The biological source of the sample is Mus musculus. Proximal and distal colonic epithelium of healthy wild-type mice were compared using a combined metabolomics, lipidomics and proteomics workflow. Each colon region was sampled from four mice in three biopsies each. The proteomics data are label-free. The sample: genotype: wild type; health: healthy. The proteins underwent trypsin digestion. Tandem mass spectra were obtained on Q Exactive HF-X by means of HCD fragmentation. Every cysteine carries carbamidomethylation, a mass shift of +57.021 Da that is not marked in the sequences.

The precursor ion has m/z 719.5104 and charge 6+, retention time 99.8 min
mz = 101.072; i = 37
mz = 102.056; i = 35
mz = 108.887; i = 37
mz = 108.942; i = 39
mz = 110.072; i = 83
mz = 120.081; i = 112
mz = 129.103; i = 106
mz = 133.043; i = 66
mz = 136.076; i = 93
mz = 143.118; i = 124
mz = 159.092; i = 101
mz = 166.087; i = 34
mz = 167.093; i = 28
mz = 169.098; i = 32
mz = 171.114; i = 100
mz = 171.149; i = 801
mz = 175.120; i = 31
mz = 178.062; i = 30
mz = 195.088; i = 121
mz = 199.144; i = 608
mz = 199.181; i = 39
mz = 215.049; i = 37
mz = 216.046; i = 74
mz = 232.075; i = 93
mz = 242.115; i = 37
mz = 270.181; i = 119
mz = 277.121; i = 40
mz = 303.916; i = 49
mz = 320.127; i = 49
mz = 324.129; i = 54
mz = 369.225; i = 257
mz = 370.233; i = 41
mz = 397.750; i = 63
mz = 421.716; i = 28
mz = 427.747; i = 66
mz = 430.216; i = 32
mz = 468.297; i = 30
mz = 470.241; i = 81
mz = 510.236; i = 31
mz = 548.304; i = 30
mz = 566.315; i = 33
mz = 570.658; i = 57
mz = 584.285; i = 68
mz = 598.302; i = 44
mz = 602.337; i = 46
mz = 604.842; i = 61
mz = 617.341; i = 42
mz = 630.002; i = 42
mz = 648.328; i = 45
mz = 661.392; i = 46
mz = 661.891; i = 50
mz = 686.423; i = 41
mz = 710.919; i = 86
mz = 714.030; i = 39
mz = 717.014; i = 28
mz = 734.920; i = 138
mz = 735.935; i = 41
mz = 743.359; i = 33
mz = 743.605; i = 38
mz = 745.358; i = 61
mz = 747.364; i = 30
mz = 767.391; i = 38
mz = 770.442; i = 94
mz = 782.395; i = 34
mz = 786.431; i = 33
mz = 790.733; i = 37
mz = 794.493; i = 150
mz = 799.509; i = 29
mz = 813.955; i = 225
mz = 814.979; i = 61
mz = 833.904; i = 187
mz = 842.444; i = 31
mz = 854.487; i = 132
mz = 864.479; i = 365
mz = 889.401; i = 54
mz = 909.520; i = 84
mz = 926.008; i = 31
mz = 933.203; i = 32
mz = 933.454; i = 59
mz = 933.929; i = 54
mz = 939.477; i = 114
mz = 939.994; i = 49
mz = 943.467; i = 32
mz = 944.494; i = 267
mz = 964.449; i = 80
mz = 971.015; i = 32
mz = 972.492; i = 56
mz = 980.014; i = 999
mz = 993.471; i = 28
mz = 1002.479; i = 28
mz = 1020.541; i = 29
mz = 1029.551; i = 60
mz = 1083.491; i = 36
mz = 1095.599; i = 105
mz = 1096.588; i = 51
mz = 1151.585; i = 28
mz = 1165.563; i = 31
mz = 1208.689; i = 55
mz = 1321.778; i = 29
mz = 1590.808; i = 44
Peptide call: GHEFIPTLYHFPTNCEACMKPLWHMFKPPPALECR (confidence 0.90)
Elemental formula: C197H287N51O49S5
Theoretical neutral mass: 4311.0137 Da
Precursor error: +1.2 ppm
Bond coverage: 11 of 34
Protein: Rho-associated protein kinase 2 (Rock2, P70336)
Organism: Mus musculus
Observed mass: 4311.019 Da
Order not shown by the fragments: G1-H2, F4-I5, P6-T7, L8-H10, F11-K20, P21-K27, A31-C34
Identified fragments: 175.120 = y1; 648.328 = y5; 745.358 = y6; 421.716 = y7++; 939.477 = y8; 470.241 = y8++; 939.994 = y15++; 195.088 = b2; 324.129 = b3; 584.285 = b5; 782.395 = b7; 598.302 = b10++; 167.093 = a2; 102.056 = immonium E; 110.072 = immonium H; 120.081 = immonium F; 133.043 = immonium C(cam); 136.076 = immonium Y; 159.092 = immonium W
Likely also present: VVACTSAFLLWDPTKVPPR, 3+, precursor 719.72. Ions: 199.144 = b2; 270.181 = b3; 369.225 = y3; 430.216 = b4; 468.297 = y4; 794.493 = y7; 909.520 = y8; 1095.599 = y9; 1208.689 = y10; 1321.778 = y11